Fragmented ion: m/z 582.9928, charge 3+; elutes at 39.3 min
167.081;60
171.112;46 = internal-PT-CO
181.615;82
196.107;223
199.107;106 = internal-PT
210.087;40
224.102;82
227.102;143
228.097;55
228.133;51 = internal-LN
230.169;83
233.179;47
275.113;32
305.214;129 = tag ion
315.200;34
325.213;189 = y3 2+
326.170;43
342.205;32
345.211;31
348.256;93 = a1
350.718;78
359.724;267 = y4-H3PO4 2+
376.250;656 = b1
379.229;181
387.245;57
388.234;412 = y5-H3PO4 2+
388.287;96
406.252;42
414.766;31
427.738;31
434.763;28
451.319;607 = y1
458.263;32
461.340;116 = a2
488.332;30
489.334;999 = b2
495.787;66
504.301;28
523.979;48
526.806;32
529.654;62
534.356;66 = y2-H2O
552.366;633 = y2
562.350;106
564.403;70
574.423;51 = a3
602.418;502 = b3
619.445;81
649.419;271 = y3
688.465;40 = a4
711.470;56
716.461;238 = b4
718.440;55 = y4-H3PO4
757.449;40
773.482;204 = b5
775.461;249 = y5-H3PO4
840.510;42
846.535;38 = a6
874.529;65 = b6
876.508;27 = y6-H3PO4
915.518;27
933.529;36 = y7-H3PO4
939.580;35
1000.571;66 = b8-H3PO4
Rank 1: [TMTpro]-AILNGTGS[Phospho]PTK[TMTpro]
Confidence in the match: 0.99
Formula: C61[13C]14H130N15[15N]4O25P; Bonds covered: 9 of 10; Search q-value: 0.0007; Protein's organism: Homo sapiens; Precursor neutral mass: 1745.957 Da

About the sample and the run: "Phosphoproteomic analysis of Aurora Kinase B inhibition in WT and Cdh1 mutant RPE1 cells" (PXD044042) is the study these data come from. The sample under study is from Homo sapiens. Sample details: strain: RPE1; material: cells; tmt mix: wild type and Cdh1 mutant, barasertib and untreated. The sample was digested using trypsin. Mass spectrometer Orbitrap Eclipse, fragmentation HCD.